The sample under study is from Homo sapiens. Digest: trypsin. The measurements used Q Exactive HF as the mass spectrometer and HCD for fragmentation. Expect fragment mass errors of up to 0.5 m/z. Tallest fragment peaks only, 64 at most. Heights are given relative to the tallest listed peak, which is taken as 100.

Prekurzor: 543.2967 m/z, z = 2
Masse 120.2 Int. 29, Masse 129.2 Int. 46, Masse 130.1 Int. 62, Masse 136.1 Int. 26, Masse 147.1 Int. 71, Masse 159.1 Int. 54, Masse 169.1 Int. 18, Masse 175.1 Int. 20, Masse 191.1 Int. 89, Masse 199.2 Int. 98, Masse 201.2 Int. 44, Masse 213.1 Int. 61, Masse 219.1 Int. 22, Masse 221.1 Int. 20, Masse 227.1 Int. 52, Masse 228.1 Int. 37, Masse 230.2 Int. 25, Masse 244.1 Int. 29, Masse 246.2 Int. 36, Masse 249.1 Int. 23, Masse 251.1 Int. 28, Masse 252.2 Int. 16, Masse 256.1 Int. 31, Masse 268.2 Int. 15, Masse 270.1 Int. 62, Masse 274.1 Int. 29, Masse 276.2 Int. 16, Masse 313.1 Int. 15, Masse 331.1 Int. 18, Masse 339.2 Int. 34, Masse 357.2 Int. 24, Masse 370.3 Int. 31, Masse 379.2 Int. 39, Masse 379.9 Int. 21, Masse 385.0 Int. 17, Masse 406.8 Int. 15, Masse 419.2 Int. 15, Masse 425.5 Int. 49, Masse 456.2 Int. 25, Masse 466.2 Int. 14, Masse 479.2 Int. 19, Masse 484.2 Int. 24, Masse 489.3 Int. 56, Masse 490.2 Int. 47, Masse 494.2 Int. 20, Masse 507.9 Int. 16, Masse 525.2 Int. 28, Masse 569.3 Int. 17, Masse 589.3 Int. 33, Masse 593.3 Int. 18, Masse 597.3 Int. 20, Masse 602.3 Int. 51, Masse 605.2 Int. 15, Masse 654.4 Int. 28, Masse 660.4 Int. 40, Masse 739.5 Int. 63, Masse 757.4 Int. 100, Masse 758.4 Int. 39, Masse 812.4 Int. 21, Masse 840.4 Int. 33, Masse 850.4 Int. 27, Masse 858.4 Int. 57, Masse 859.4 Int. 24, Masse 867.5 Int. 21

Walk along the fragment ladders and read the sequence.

Given a precursor m/z of 543.2967 and a charge of 2+, the neutral mass equals 1084.579 Da.

The y series goes from the C-terminus, and its starting value is water plus a proton (19.018):
y1 147.1: +128.1 = K/Q
y2 246.2: +99.1 = V
y4 489.3: +243.1 = a gap, perhaps D + K/Q, or E + N, or G + W, or R + S
y5 602.3: +113.0 = L/I
y6 739.5: +137.2 = H
y7 867.5: +128.0 = K/Q
The whole peptide (MH+) lies 218.1 above the last y ion, matching a gap, perhaps A + F, or A + M(+15.99), or M + S

b ions in order from the N-terminus, measured from a proton (1.007):
b2 219.1: +218.1 = a gap, perhaps A + F, or A + M(+15.99), or M + S
b4 484.2: +265.1 = a gap, perhaps H + K/Q
b5 597.3: +113.1 = L/I
b6 654.4: +57.1 = G
b7 840.4: +186.0 = W
From the final b ion to the full peptide (MH+, water subtracted): 227.2 = a gap, perhaps A + R, or K/Q + V, or L/I + N

These singly charged ions give only part of the sequence: [218.1 Da](K/Q)HLGWV(K/Q). Any L could be I.

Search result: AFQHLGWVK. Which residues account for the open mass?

- AF: calculated 218.106, observed 218.1
Its calculated mass is 1084.582 Da, and the precursor gives 1084.579.

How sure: 99%
Peak identities: 120.2: immonium F | 129.2: y1-H2O+ | 147.1: y1+ | 159.1: immonium W | 191.1: a2+ | 219.1: b2+ | 246.2: y2+ | 370.3: y6++ | 456.2: a4+ | 466.2: b4-H2O+ | 484.2: b4+ | 489.3: y4+ | 507.9: y8++ | 569.3: a5+ | 597.3: b5+ | 602.3: y5+ | 654.4: b6+ | 739.5: y6+ | 812.4: a7+ | 840.4: b7+ | 850.4: y7-NH3+ | 867.5: y7+